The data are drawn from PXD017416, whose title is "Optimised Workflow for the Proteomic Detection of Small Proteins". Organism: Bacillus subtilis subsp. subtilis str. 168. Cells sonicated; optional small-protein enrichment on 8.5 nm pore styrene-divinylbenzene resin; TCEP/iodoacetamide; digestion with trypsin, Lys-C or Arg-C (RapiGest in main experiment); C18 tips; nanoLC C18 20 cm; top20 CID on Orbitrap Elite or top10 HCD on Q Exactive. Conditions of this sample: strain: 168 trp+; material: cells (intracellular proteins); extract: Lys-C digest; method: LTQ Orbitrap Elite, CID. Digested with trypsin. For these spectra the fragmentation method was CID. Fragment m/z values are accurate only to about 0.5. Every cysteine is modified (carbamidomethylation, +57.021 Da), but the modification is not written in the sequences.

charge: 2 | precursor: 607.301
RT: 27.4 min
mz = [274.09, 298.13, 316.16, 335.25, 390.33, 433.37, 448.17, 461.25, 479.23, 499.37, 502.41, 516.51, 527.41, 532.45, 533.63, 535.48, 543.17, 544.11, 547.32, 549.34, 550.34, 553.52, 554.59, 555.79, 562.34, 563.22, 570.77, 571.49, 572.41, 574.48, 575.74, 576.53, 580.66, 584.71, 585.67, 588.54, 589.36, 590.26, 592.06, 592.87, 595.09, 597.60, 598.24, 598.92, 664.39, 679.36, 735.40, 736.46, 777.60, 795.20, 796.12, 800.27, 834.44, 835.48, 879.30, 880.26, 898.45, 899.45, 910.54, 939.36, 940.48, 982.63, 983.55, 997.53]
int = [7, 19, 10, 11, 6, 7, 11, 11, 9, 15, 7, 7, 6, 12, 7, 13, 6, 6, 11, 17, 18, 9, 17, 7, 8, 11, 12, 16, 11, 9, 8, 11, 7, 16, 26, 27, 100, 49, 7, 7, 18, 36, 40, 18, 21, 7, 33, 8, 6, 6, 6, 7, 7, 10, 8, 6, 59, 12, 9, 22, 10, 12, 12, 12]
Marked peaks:
y3 +TSK: 335.25
y4 +L: 448.17
y5 +S: 535.48
y6 +Q(deam): 664.39
y7 +A: 735.40
y8 +Y: 898.45
y9 +V: 997.53
y9^2+: 499.37
b3 +DTV: 316.16
b4 +Y: 479.23
b5 +A: 550.34
b6 +Q(deam): 679.36
b8 +SL: 879.30
b3-18: 298.13
b4-18: 461.25
precursor-18^2+: 598.24
y7 M+1: 736.46
y8 M+1: 899.45
Ranked matches: {"DTVYAQ(deam)SLTSK": "99%"}
Formula: C52H84N12O21
Bond coverage: 7 of 10
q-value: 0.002
Protein: 5-methyltetrahydropteroyltriglutamate--homocysteine methyltransferase (metE, P80877)
Species: Bacillus subtilis
Stretches of unproven order: D1-T2, T9-K11